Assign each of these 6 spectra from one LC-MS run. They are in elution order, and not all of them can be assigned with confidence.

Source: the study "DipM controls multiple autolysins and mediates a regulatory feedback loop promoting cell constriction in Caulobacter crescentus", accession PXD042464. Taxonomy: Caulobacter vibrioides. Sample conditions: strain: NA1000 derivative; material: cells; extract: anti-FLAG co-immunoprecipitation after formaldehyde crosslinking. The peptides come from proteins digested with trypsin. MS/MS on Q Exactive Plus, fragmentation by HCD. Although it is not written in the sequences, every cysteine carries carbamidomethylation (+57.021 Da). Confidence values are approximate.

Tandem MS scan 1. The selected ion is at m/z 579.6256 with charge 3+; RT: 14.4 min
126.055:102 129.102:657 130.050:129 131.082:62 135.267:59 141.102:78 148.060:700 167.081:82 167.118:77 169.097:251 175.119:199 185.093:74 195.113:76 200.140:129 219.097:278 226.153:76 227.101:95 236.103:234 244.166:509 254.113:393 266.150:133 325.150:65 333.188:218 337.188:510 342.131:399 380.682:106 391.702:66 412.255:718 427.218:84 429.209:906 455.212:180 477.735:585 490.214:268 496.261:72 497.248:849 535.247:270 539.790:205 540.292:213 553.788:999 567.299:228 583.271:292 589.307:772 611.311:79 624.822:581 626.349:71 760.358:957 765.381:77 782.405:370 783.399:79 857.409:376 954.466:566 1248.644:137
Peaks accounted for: none made
Proposed peptide: none found
Observed mass: 1735.855 Da
Some peaks fit a peptide that may have been co-isolated: AKPEDIQPPPQSDSAR, charge 3, m/z 579.29; its peaks: y1 175.12, b2 200.14, y3 333.19, y5 535.25, y7 760.36, b7 782.41, y8 857.41, y9 954.47

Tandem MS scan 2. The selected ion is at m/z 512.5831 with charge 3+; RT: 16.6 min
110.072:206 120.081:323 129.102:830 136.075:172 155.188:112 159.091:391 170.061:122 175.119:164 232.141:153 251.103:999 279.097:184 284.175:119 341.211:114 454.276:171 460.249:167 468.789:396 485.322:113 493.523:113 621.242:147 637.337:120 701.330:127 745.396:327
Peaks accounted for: none made
Proposed peptide: unknown
Observed mass: 1534.727 Da

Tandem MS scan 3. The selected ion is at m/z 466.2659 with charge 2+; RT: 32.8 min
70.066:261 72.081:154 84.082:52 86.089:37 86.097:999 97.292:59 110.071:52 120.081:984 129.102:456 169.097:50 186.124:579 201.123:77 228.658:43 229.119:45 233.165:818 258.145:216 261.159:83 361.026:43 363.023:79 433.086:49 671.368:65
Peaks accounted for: none made
Proposed peptide: not identified
Observed mass: 930.517 Da

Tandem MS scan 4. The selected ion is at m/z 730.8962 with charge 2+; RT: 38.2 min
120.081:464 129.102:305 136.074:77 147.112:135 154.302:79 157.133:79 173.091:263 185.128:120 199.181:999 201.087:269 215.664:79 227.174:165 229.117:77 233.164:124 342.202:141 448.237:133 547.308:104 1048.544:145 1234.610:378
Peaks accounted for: none made
Proposed peptide: no confident match
Observed mass: 1459.778 Da

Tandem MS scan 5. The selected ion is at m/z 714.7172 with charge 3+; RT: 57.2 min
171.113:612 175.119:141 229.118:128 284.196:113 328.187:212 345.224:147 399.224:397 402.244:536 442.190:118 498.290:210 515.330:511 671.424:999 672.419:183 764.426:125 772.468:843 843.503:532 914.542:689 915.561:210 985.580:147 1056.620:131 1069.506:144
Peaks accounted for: none made
Proposed peptide: no reliable match
Observed mass: 2141.130 Da

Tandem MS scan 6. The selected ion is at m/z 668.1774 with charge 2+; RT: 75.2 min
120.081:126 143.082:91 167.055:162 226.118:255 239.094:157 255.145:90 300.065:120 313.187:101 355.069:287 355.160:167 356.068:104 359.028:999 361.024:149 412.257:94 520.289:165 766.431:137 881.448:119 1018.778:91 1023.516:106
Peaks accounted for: none made
Proposed peptide: unidentified
Observed mass: 1334.340 Da